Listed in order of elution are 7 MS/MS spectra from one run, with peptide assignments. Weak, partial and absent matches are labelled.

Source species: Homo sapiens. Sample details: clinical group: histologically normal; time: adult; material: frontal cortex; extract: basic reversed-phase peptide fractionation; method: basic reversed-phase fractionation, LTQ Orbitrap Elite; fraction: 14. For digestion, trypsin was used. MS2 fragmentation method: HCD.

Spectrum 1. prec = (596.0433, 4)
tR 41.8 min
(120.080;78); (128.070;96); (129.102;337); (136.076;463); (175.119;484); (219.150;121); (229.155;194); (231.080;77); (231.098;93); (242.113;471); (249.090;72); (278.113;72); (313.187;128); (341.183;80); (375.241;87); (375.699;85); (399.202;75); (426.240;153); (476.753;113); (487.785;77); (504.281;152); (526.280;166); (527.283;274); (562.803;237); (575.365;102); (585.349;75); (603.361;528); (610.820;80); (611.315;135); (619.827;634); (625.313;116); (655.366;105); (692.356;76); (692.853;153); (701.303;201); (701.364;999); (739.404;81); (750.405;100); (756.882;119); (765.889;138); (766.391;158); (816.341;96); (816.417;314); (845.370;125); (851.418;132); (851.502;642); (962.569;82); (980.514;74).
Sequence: KFVEVM(ox)TEYNATQSKYRDR
Estimated probability: 0.99
Monoisotopic mass: 2380.1481 Da
Protein's organism: Homo sapiens
Matched peaks: {"120.08": "imm(F)", "136.08": "imm(Y)", "175.12": "y1", "375.24": "b3", "375.70": "b6²⁺", "476.75": "y7²⁺", "504.28": "b4", "527.28": "y8²⁺", "562.80": "y9²⁺", "585.35": "b5-H2O", "603.36": "b5", "610.82": "y10-H2O²⁺", "611.32": "y10-NH3²⁺", "619.83": "y10²⁺", "692.36": "y11-H2O²⁺", "701.36": "y11²⁺", "750.41": "b6", "756.88": "y12-H2O²⁺", "851.42": "b7"}

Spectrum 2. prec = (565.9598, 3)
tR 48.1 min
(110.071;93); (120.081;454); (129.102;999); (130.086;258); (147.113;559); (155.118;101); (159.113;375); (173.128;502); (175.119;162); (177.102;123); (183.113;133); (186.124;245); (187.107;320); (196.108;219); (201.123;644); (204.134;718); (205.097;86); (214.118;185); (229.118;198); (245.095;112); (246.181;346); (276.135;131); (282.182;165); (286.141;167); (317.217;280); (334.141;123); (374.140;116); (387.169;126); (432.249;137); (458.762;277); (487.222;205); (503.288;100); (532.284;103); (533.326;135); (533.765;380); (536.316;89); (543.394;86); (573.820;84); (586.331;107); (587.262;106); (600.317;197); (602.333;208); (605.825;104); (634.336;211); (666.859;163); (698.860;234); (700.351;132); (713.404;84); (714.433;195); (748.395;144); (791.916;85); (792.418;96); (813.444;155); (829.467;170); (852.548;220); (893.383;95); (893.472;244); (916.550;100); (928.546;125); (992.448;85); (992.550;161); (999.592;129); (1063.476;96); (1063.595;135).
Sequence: LSVEGFAVDKM(ox)AGEVK
Estimated probability: 0.90
Monoisotopic mass: 1694.8549 Da
Protein's organism: Homo sapiens
Matched peaks: {"120.08": "imm(F)", "129.10": "y1-H2O", "130.09": "y1-NH3", "147.11": "y1", "173.13": "a2", "183.11": "b2-H2O", "201.12": "b2", "246.18": "y2", "276.14": "internal GFA", "282.18": "b3-H2O", "286.14": "internal VEG", "334.14": "internal EGF", "432.25": "y4", "503.29": "y5", "532.28": "y10²⁺"}

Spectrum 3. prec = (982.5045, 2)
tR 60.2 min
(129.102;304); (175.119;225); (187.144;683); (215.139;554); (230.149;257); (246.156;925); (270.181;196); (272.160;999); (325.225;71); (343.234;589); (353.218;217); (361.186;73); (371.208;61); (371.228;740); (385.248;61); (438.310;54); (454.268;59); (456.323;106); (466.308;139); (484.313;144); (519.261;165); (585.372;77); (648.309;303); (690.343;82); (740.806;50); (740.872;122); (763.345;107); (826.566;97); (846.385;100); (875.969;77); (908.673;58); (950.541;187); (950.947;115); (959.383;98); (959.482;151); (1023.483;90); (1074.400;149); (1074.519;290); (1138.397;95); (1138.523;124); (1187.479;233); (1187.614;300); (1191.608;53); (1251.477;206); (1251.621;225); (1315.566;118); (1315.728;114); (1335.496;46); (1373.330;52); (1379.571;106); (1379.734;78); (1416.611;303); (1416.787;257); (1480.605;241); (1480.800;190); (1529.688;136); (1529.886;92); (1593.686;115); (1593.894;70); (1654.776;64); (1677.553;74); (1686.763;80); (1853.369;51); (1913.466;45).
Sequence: TIGVITKLDLM(ox)DEGTDAR
Estimated probability: 0.99
Monoisotopic mass: 1962.9932 Da
Matched peaks: {"175.12": "y1", "187.14": "a2", "215.14": "b2", "230.15": "internal TK", "246.16": "y2", "270.18": "internal IGV", "272.16": "b3", "343.23": "a4", "353.22": "b4-H2O", "361.19": "y3", "371.23": "b4", "484.31": "b5"}

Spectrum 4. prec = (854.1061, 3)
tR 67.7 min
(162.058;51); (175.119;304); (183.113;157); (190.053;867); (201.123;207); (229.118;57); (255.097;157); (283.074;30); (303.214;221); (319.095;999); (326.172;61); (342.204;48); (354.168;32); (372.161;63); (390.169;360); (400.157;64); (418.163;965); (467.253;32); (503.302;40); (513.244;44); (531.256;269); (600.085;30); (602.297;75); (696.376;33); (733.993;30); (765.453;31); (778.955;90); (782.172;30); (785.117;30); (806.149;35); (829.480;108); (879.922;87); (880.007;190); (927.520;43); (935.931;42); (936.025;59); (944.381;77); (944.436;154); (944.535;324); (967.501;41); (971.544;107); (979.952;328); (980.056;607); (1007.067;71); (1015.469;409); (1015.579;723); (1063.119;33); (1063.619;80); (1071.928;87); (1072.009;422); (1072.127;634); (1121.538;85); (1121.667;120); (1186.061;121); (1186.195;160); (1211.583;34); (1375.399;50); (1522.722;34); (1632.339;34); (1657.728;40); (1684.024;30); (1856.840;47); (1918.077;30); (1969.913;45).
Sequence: (ac)-M(ox)EVLAAETTSQQERLQAIAEKR
Estimated probability: 0.90
Monoisotopic mass: 2559.2963 Da
Protein's organism: Homo sapiens
Matched peaks: {"162.06": "a1", "175.12": "y1", "190.05": "b1", "255.10": "b2-CH4SO", "303.21": "y2", "319.10": "b2", "342.20": "internal EVL", "354.17": "b3-CH4SO", "390.17": "a3", "400.16": "b3-H2O", "418.16": "b3"}

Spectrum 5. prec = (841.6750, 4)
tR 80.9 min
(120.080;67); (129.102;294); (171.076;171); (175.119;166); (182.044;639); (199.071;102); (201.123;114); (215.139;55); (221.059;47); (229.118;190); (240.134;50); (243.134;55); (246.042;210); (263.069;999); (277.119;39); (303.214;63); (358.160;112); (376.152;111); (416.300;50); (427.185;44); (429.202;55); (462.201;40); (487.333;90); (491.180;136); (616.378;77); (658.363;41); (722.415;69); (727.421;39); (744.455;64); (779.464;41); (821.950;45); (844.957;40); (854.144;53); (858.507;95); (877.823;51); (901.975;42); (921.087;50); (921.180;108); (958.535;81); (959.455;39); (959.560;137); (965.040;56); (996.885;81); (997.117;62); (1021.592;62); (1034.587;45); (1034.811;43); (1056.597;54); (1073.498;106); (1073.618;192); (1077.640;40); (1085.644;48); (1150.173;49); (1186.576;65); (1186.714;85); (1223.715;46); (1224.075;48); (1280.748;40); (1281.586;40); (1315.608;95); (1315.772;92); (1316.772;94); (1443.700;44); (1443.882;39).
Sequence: DM(ox)IDLEANFEKIENELKEINTNQEALKR
Estimated probability: 0.90
Monoisotopic mass: 3362.6664 Da
Protein's organism: Homo sapiens
Matched peaks: {"120.08": "imm(F)", "175.12": "y1", "199.07": "b2-CH4SO", "263.07": "b2", "303.21": "y2", "358.16": "internal DLE", "376.15": "b3", "416.30": "y3", "427.19": "b4-CH4SO", "462.20": "internal EANF", "487.33": "y4", "491.18": "b4", "616.38": "y5"}

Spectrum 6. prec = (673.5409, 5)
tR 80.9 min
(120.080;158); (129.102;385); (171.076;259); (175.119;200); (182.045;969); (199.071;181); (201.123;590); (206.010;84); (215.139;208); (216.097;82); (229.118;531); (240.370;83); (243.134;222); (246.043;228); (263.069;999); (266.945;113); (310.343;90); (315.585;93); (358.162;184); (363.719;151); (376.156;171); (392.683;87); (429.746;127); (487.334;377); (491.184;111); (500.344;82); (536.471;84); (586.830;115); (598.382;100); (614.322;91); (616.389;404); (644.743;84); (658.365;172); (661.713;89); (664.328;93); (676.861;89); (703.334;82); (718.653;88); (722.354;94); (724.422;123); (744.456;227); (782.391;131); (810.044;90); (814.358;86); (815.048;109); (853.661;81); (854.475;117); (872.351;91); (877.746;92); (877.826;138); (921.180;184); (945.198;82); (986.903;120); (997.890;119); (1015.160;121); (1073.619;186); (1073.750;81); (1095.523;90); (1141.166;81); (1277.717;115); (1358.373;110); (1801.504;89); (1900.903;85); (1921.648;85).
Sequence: DM(ox)IDLEANFEKIENELKEINTNQEALKR
Estimated probability: 0.90
Monoisotopic mass: 3362.6664 Da
Protein's organism: Homo sapiens
Matched peaks: {"120.08": "imm(F)", "175.12": "y1", "199.07": "b2-CH4SO", "263.07": "b2", "358.16": "internal DLE", "363.72": "y6-H2O²⁺", "376.16": "b3", "429.75": "y7²⁺", "487.33": "y4", "491.18": "b4", "598.38": "y5-H2O", "616.39": "y5", "658.37": "y11²⁺"}

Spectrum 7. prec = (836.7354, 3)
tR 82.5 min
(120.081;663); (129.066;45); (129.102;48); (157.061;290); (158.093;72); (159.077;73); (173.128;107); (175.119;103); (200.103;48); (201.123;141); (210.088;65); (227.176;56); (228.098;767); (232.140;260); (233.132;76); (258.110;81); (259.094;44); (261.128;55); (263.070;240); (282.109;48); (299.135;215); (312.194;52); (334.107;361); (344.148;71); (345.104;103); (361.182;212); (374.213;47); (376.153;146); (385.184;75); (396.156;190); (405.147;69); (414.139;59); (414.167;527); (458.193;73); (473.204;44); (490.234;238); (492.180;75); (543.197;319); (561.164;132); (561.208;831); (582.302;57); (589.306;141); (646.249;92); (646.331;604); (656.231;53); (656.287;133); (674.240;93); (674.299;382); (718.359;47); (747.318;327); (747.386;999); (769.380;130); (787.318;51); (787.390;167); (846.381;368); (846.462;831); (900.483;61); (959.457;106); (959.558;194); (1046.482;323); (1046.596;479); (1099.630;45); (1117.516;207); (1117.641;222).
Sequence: (carb)-QAADMILLDDN(deam)FASIVTGVEEGR
Estimated probability: 0.45
Close rivals: (carb)-Q(deam)AADMILLDDNFASIVTGVEEGR (0.15)
Matched peaks, taking the likeliest candidate: {"120.08": "imm(F)", "158.09": "y1-NH3", "175.12": "y1", "232.14": "y2", "361.18": "y3", "473.20": "y4-NH3", "490.23": "y4", "543.20": "b5-NH3"}